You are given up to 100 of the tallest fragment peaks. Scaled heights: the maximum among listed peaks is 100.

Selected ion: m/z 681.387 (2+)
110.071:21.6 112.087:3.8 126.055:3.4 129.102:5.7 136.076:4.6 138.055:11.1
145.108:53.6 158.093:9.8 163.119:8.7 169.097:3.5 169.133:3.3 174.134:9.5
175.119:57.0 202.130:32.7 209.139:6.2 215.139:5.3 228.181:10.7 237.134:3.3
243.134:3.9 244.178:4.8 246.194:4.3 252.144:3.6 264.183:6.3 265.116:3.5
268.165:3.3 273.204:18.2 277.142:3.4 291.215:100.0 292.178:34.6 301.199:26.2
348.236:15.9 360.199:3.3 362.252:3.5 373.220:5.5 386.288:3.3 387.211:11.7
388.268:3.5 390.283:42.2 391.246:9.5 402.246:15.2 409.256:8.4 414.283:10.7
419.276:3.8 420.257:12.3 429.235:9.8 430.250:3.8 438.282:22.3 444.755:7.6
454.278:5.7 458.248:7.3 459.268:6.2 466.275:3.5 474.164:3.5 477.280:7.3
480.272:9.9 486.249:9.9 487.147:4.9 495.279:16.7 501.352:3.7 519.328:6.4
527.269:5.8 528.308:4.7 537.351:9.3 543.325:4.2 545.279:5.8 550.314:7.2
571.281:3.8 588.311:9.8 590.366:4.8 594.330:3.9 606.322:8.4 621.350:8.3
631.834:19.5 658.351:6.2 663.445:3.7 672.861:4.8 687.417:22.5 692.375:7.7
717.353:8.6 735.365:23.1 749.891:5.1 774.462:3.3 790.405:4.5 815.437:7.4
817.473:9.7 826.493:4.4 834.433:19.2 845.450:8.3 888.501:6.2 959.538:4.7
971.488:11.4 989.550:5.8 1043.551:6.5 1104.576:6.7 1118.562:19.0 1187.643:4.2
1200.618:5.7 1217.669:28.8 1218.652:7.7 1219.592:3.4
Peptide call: [iTRAQ4plex]-LDK[iTRAQ4plex]ENAIDR
Probability correct: 0.50
Runners-up: [iTRAQ4plex]-LDK[iTRAQ4plex]ENALDR 0.50
These differ only by I and L, which have the same mass.
Labelled peaks (best match):
175.119,y1
145.108,tag ion
495.279,y7²⁺
480.272,b6²⁺
158.093,y1-NH3
588.311,y5
717.353,y6
444.755,b5²⁺
1104.576,y8
888.501,b5
989.550,y7
373.220,b2
528.308,b7-NH3²⁺
959.538,b6
1187.643,b8
594.330,b8²⁺
112.087,imm R-NH3
571.281,y5-NH3
774.462,b4

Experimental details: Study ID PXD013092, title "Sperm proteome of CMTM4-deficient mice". Origin (species): Mus musculus. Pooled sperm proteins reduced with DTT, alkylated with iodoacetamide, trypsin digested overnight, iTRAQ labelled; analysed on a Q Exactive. Recorded for this sample: material: sperm; itraq mix: Cmtm4 knockout and wild type. Enzymatic digestion was performed using trypsin. Instrument used: Q Exactive.